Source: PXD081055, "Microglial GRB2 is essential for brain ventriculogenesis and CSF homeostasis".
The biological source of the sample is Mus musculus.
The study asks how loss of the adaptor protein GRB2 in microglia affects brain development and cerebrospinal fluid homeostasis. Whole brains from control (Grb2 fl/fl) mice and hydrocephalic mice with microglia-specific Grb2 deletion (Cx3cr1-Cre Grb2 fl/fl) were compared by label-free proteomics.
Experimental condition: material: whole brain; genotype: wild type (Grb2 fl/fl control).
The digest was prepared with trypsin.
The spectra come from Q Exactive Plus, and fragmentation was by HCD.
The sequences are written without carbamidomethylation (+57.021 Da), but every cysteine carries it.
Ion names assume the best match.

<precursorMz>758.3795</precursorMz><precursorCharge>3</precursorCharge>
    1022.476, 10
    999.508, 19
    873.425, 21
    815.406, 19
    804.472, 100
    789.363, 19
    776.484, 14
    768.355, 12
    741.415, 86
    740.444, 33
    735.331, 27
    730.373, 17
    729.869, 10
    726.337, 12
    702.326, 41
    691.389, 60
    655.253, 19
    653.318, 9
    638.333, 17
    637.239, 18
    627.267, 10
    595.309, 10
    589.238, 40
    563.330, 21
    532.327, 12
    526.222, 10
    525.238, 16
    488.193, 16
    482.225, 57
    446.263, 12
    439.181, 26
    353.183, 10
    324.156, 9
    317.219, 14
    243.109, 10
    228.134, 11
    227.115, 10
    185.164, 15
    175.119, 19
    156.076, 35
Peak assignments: 156.076 y1, 227.115 y2, 324.156 int(PPE), 439.181 int(PPED), 488.193 y4, 525.238 y5-CH4SO, 563.330 b5, 589.238 y5, 655.253 int(PPEDSE), 691.389 b6, 702.326 y6, 726.337 y13-H2O²⁺, 729.869 b13²⁺, 730.373 b13²⁺+i, 735.331 y13²⁺, 804.472 b7, 815.406 y7
Top hit: LIQHAQIPPEDSEIITNM[Oxidation]AH, very likely
Modified residues: oxidation on M18
Chemical formula: C98H157N27O33S
Precursor error: +0.4 ppm
Intensity explained: 52%
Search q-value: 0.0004
Protein's organism: Mus musculus
Peptide ends: one end was not made by the enzyme
Stretches of unproven order: L1-A5, P8-E13, N17-M18